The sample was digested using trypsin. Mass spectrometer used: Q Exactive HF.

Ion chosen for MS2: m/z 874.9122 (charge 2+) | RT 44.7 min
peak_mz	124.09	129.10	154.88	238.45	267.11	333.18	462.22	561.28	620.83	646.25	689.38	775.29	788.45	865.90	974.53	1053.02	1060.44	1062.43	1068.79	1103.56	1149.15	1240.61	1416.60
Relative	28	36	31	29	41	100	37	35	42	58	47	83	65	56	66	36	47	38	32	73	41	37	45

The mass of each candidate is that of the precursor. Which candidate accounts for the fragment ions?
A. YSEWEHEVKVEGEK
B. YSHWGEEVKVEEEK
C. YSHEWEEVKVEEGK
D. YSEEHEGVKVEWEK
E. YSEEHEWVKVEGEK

E, peptide YSEEHEWVKVEGEK.

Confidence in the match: confident
Peak annotations:
mz,ion
333.18,y3
462.22,y4
561.28,y5
689.38,y6
788.45,y7
974.53,y8
1103.56,y9
1240.61,y10
620.83,y10 2+
646.25,b5
775.29,b6
1060.44,b8
129.10,y1-H2O
865.90,precursor-H2O 2+
267.11,EH internal